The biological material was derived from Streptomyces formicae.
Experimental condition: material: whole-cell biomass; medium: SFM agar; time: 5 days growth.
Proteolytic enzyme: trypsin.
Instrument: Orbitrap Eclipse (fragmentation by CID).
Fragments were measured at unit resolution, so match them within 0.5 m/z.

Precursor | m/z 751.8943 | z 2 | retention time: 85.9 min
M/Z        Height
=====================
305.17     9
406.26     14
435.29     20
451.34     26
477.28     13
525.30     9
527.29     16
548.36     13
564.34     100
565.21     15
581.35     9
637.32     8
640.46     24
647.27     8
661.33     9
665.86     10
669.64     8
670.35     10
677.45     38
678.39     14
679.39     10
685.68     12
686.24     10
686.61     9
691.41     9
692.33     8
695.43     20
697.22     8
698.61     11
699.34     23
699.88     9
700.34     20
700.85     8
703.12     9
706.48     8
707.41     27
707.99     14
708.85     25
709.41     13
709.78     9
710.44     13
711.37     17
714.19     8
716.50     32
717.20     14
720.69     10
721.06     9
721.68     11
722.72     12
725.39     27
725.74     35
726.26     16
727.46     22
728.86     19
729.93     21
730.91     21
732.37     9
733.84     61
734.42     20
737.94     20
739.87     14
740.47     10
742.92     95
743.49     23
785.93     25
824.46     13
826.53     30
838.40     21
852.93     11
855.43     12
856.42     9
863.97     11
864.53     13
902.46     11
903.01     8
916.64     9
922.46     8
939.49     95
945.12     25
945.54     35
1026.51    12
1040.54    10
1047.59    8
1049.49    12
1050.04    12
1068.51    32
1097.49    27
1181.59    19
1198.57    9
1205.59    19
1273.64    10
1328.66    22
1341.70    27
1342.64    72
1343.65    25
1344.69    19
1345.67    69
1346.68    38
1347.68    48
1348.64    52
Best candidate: (+304.21)-TAAEFDELFR
Conf.: 99%
Modifications: a TMTpro tag on the N-terminus
Formula: C62[13C]7H104N14[15N]2O21
Share of listed intensity explained: 29%
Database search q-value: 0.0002
Observed mass: 1501.774 Da
Residues whose order the peaks leave open: none
Interpreted peaks: 564.34 -> y4, 742.92 -> p-18^2, 939.49 -> b6, 677.45 -> b4, 1068.51 -> b7, 826.53 -> y6, 1097.49 -> y9, 1328.66 -> b9, 435.29 -> y3, 1181.59 -> b8, 565.21 -> y4 isotope, 678.39 -> b4 isotope, 406.26 -> b1, 548.36 -> b3, 477.28 -> b2, 824.46 -> b5, 1026.51 -> y8, 679.39 -> y5, 305.17 -> y2-17, 661.33 -> y5-18